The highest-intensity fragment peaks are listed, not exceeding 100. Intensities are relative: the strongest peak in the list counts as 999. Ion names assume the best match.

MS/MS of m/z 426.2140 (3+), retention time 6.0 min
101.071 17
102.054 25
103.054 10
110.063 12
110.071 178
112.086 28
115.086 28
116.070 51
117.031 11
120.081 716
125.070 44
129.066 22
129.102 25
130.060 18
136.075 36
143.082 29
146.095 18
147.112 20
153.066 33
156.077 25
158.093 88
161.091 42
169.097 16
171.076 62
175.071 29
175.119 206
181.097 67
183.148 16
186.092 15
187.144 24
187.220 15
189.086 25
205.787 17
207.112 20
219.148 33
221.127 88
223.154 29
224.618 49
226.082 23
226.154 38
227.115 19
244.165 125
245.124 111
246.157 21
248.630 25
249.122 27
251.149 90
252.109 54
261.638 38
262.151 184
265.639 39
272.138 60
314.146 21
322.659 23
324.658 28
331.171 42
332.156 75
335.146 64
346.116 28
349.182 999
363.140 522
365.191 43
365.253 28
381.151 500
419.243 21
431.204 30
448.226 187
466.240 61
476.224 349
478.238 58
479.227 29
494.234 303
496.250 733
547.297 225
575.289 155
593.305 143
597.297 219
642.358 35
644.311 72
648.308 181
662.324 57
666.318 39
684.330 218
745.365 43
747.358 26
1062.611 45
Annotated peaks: a1+ (102.054), imm(H) (110.071), imm(R-NH3) (112.086), imm(F) (120.081), y1-NH3+ (158.093), int ST-CO (161.091), int ST-H2O (171.076), int SS (175.071), y1+ (175.119), int ST (189.086), int TF-CO (221.127), int HL-CO (223.154), b2-H2O+ (226.082), y2-NH3+ (245.124), y4++ (248.630), int TF (249.122), int HL (251.149), int NH (252.109), y2+ (262.151), y3-H2O+ (331.171), y3-NH3+ (332.156), y3+ (349.182), b3-H2O+ (363.140), int NHL (365.191), b3+ (381.151), a4+ (466.240), b4-H2O+ (476.224), y4-H2O+ (478.238), y4-NH3+ (479.227), b4+ (494.234), y4+ (496.250), b5-H2O+ (575.289), b5+ (593.305), y5+ (597.297), b6-H2O+ (662.324), y6-H2O+ (666.318), y6+ (684.330)
Likeliest peptide: ENHLVSTFSSR
Reliability: 99%
Modified residues: none
Chemical formula: C54H85N17O19
Theoretical neutral mass: 1275.6208 Da
Precursor mass error: -0.5 ppm
Bond coverage: 8 of 10
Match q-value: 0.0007
Measured neutral mass: 1275.620 Da
Order not shown by the fragments: E1-H3

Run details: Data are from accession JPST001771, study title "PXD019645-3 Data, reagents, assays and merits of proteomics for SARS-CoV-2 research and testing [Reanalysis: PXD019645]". The study provides deep proteomes of cell line models used in SARS-CoV-2 research (Calu-3, Caco-2, ACE2-transfected A549, Vero E6) and follows proteome changes upon SARS-CoV-2 infection of Vero E6 cells. It also builds spectral libraries for DIA and PRM assays of viral proteins. Conditions of this sample: material: cells. Digestion enzyme: trypsin. Recorded on Orbitrap Fusion Lumos.